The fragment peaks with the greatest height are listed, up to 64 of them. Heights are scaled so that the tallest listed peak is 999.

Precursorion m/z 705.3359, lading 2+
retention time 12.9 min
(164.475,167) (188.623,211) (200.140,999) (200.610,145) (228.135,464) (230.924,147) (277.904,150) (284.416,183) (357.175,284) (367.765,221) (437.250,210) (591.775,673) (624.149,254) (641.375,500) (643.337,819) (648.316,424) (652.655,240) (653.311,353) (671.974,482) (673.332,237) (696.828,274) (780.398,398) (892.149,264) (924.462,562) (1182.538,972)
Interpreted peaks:
200.140	a2
228.135	b2
357.175	b3
591.775	y11(2+)
643.337	y6
648.316	y12(2+)
696.828	prec-17(2+)
780.398	y7
924.462	y9
1182.538	y11
Sequences that fit: {"NLEEGSHPVENGK": "99%"}
Elemental formula: C58H92N18O23 | Mass error: -0.7 ppm | Bonds covered: 6 of 12 | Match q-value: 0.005 | Precursor neutral mass: 1408.657 Da | Order not shown by the fragments: G5-S6, P8-K13

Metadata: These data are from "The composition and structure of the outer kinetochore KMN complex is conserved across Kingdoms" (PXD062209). Species of origin: Arabidopsis thaliana. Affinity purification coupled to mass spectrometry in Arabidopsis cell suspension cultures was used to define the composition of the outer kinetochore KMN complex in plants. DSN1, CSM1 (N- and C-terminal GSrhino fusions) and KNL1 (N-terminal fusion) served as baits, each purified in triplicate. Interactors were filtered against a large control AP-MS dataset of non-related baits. Arabidopsis cell cultures expressing GSrhino-tagged baits; GSrhino affinity pull-down, on-bead tryptic digestion; LC-MS/MS on Q Exactive; NSAF-based filtering against a control AP-MS dataset. Sample details: material: cell suspension culture; extract: GSrhino affinity purification, on-bead digest. Digest: trypsin. What were the spectra measured on? Q Exactive.